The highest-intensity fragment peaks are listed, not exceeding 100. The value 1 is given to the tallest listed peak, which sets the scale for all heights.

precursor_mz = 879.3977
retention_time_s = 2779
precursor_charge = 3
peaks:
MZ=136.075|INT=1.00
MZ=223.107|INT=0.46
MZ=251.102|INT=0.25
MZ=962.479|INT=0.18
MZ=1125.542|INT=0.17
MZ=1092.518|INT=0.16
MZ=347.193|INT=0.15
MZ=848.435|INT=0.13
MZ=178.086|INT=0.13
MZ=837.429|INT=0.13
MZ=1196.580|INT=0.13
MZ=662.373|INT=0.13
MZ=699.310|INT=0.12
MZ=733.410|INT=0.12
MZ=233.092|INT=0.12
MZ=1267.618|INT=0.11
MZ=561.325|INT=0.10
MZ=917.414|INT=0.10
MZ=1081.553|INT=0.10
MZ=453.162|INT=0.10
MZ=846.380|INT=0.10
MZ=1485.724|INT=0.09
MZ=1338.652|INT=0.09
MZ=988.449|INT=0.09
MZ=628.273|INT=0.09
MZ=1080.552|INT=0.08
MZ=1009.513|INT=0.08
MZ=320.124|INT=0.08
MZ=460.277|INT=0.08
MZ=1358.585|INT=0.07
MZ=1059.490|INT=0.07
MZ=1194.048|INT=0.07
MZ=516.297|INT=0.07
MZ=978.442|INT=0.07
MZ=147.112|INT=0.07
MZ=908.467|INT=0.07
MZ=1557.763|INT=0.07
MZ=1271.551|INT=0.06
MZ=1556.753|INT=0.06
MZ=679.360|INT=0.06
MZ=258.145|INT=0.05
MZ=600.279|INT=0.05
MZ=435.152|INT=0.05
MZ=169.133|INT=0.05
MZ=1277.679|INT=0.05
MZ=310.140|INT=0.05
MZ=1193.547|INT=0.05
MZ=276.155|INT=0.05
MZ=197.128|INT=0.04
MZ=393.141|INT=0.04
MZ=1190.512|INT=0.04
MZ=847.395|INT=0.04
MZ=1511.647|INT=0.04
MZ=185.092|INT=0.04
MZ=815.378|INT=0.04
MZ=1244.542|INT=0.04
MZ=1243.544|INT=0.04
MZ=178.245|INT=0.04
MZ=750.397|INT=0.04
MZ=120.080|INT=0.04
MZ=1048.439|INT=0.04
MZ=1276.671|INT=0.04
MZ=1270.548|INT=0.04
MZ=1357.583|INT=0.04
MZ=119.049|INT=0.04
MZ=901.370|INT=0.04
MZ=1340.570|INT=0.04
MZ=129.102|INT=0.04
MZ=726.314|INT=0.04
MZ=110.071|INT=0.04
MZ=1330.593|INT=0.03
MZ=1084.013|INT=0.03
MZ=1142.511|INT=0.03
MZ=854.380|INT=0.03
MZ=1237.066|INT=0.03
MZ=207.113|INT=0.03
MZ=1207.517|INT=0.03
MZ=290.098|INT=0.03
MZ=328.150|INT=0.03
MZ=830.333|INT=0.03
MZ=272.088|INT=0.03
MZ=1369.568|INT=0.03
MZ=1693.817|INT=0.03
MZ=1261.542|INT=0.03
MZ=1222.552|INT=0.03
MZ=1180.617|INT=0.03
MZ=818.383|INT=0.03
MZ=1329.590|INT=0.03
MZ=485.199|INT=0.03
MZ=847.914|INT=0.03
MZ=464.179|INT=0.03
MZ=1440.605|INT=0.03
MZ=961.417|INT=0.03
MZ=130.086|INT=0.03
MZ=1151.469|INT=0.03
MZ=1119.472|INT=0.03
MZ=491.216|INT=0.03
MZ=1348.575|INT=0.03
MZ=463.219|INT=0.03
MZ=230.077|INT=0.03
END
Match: YSSDPSE(+14.02)YHAFAAAYNDATTIAEK (85%); something else (15%)
Chemical formula: C117H166N28O42 | Monoisotopic mass: 2635.1714 Da | Error: -0.1 ppm | Explained intensity: 66% | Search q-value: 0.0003 | Order taken from the database: S3-D4, P5-Y8
Peaks accounted for: 136.075 imm. Y, 223.107 a2, 251.102 b2, 962.479 y9, 1125.542 y10, 1092.518 y20++, 347.193 y3, 848.435 y8, 1196.580 y11, 662.373 y6, 699.310 int(PSE(+14.02)YHA), 733.410 y7, 233.092 b2-H2O, 1267.618 y12, 561.325 y5, 453.162 b4, 1485.724 y14, 1338.652 y13, 628.273 int(PSE(+14.02)YH), 320.124 b3-H2O, 460.277 y4, 1194.048 y22++ iso1, 147.112 y1, 1557.763 y15 iso1, 1556.753 y15, 258.145 y2-H2O, 435.152 b4-H2O, 310.140 a3, 1193.547 y22++, 276.155 y2, 393.141 int(YND), 1511.647 b14, 185.092 int(PS), 120.080 imm. F, 129.102 y1-H2O, 110.071 imm. H, 1237.066 y23++, 290.098 int(SSD), 328.150 int(PSE(+14.02)), 272.088 int(SSD-H2O), 1369.568 b12, 1693.817 y16, 464.179 int(AYND), 1440.605 b13, 130.086 y1-NH3, 1151.469 b10, 491.216 int(PSE(+14.02)Y), 230.077 int(ND)

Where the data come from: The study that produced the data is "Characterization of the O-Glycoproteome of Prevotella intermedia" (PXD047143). In terms of species, the sample is from Prevotella intermedia ATCC 25611 = DSM 20706. Sample details: strain: ATCC 25611. Digestion enzyme: trypsin. For these measurements the instrument was Orbitrap Fusion Lumos.